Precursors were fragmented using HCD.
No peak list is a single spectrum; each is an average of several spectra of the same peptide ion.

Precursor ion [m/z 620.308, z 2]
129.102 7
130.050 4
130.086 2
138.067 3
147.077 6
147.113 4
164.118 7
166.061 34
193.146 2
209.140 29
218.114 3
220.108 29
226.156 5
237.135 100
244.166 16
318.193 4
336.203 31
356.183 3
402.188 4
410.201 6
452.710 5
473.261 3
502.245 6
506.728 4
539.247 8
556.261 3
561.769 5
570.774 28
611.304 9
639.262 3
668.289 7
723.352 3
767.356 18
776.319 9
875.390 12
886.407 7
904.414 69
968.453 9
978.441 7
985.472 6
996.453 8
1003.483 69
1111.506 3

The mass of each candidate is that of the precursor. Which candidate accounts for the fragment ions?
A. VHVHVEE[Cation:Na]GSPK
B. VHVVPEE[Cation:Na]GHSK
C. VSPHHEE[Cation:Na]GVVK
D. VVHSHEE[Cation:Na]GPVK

A: VHVHVEE[Cation:Na]GSPK. The counts of b and y ions that match are 14 for A, 8 for B, 3 for C and 5 for D.

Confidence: firm
Marked peaks: 129.102 [y1-H2O], 130.086 [y1-NH3], 147.113 [y1], 209.140 [a2], 226.156 [y2-H2O], 237.135 [b2], 244.166 [y2], 318.193 [b3-H2O], 336.203 [b3], 452.710 [y8²⁺], 473.261 [b4], 502.245 [y9²⁺], 539.247 [y5], 561.769 [y10-H2O²⁺], 570.774 [y10²⁺], 611.304 [prec-H2O²⁺], 668.289 [y6], 767.356 [y7], 886.407 [y8-H2O], 904.414 [y8], 968.453 [a9], 978.441 [b9-H2O], 985.472 [y9-H2O], 996.453 [b9], 1003.483 [y9]